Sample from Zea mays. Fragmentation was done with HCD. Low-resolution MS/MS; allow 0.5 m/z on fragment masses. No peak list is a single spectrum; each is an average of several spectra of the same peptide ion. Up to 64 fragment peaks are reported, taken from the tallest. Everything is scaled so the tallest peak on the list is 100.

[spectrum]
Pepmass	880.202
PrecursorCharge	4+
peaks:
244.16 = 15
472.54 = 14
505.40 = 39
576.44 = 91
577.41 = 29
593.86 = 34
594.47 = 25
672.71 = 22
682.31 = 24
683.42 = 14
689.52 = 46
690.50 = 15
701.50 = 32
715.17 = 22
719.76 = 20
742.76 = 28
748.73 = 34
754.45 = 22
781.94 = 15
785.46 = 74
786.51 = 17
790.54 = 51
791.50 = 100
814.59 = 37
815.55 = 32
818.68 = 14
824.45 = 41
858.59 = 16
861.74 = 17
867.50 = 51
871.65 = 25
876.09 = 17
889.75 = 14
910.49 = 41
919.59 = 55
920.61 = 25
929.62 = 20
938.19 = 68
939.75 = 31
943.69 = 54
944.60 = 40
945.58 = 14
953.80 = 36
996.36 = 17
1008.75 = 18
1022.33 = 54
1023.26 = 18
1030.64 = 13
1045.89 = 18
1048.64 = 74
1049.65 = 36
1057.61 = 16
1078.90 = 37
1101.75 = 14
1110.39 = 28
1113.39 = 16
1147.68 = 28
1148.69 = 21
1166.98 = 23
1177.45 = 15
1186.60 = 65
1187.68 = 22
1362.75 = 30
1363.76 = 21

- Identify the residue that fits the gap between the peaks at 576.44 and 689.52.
  The distance between the peaks is 113.08, which fits the residue mass of leucine or isoleucine (L/I), 113.08.

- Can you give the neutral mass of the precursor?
  M = (m/z − 1.00728) × 4 = 3516.779 Da.

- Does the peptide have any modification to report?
  None.

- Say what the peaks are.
  472.54: b9++ | 505.40: y4+ | 576.44: y5+ | 577.41: y5+ M+1 | 689.52: y6+ | 690.50: y6+ M+1 | 701.50: b7+ | 715.17: b13++ | 719.76: b19+++ | 748.73: b20+++ | 790.54: y7+ | 791.50: b21+++ | 814.59: b8+ | 824.45: b22+++ | 867.50: b23+++ | 876.09: p-H2O++++ | 889.75: b16++ | 910.49: b24+++ | 919.59: y8+ | 920.61: y8+ M+1 | 939.75: y16++ | 943.69: b9+ | 944.60: b9+ M+1 | 953.80: b17++ | 996.36: y17++ | 1022.33: b18++ | 1030.64: y9-H2O+ | 1045.89: y18++ | 1048.64: y9+ | 1049.65: y9+ M+1 | 1057.61: b10+ | 1078.90: b19++ | 1110.39: y19++ | 1113.39: b20-H2O++ | 1147.68: y10+ | 1148.69: y10+ M+1 | 1166.98: y20++ | 1177.45: b21-H2O++ | 1186.60: b11+ or b21++ | 1362.75: y12+ | 1363.76: y12+ M+1

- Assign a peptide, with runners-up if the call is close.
  RLESAGSLENELEVLHQHISQVEETIATTQR
ID confidence: 99%
Other candidates: none found

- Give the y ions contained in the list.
  y4, y5, y6, y7, y8, y9, y10, y12, y16, y17, y18, y19 and y20.

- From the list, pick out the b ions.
  b7, b8, b9, b10, b13, b16, b17, b18, b19, b20, b21, b22, b23 and b24.